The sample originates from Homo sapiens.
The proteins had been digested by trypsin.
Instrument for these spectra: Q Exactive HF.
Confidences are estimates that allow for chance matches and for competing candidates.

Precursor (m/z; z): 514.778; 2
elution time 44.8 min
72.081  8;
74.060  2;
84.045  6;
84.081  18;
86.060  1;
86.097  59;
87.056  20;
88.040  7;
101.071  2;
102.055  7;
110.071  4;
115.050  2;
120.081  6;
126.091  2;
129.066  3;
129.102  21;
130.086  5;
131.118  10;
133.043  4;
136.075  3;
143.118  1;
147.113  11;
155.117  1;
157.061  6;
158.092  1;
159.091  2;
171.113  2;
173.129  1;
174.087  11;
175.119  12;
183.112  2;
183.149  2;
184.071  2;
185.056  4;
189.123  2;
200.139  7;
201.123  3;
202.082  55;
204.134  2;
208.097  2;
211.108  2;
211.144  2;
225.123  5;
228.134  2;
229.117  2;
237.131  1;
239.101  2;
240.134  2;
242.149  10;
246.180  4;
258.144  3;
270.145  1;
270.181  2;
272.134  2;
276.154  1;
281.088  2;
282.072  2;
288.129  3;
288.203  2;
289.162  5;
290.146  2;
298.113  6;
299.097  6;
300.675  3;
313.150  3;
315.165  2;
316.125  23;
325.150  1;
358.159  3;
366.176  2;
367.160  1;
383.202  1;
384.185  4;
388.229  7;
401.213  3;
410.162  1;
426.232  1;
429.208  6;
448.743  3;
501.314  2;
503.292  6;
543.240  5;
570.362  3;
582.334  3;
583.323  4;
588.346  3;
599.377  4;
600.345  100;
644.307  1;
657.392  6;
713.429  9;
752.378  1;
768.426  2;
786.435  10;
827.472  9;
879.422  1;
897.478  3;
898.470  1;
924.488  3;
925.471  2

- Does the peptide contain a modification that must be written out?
  No, none to report.

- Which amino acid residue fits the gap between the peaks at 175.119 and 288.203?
  Subtraction gives 113.084, which matches the residue mass of leucine or isoleucine (L/I) (113.084).

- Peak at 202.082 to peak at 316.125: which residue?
  The interval measures 114.043 and matches asparagine (N), residue mass 114.043.

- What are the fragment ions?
  175.119: y1+ +R, 288.203: y2+ +L, 503.292: y4+ +TN, 600.345: y5+ +P, 300.675: y5++, 713.429: y6+ +I, 827.472: y7+ +N, 202.082: b2+ +NS, 316.125: b3+ +N, 429.208: b4+ +I, 158.092: y1-NH3+, 582.334: y5-H2O+, 583.323: y5-NH3+, 897.478: y8-NH3+, 184.071: b2-H2O+, 185.056: b2-NH3+, 298.113: b3-H2O+, 299.097: b3-NH3+, 87.056: a1+, 174.087: a2+, 288.129: a3+, 401.213: a4+, 183.149: int IP-CO, 200.139: int NI-CO, 211.144: int IP, 228.134: int NI, 313.150: int PTN, 315.165: int SNI, 426.232: int NIPT, 74.060: immonium T, 86.097: immonium L/I

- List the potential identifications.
  NSNIPTNLR (firm)

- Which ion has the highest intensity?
  What appears at m/z 600.345 is y5+, namely the last 5 residues (PTNLR), charge 1+.

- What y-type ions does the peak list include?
  y1, y2, y4, y5, y6 and y7.